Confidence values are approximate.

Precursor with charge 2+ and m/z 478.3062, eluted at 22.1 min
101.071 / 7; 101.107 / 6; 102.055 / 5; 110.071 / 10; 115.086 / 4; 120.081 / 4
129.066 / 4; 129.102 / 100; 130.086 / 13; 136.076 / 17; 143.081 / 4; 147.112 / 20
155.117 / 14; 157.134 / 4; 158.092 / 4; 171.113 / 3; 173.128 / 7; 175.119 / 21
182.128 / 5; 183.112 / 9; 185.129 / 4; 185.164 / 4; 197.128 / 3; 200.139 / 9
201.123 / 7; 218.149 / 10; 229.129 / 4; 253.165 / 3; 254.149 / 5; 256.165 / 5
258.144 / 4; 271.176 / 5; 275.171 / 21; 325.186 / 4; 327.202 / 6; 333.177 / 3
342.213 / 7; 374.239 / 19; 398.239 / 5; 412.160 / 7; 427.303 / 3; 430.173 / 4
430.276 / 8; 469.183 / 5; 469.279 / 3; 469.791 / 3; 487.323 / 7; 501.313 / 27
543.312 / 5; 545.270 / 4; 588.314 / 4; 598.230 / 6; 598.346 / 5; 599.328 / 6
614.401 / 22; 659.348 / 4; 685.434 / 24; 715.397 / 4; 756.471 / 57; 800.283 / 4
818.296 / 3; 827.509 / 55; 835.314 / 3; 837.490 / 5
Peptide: KQVVAAALR
ID confidence: fairly high
Also possible: nothing close
PTMs: none
Elemental formula: C42H78N14O11
Monoisotopic mass: 954.5974 Da
Mass error: +0.4 ppm
Matched intensity: 24%
Cleavages seen: 4 of 8
Protein match: Cytosolic phospholipase A2 beta (PLA2G4B, P0C869)
Location: 272-280
Stretches of unproven order: Q2-V4, A6-L8
Peak assignments: 827.509 -> y8, 501.313 -> y5, 175.119 -> y1, 430.276 -> y4, 342.213 -> y3-NH3, 101.071 -> Imm-Q, 101.107 -> a1, 327.202 -> internal QVV, 271.176 -> y2-NH3, 398.239 -> internal QVVA, 256.165 -> internal AAL, 158.092 -> y1-NH3, 469.791 -> p-NH3^2

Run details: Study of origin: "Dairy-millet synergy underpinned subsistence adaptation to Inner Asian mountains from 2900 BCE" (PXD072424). Species: Homo sapiens. Sample details: material: dental calculus; extract: EDTA demineralization, FASP tryptic digest. Enzymatic digestion was performed using trypsin. These spectra were measured on Q Exactive HF.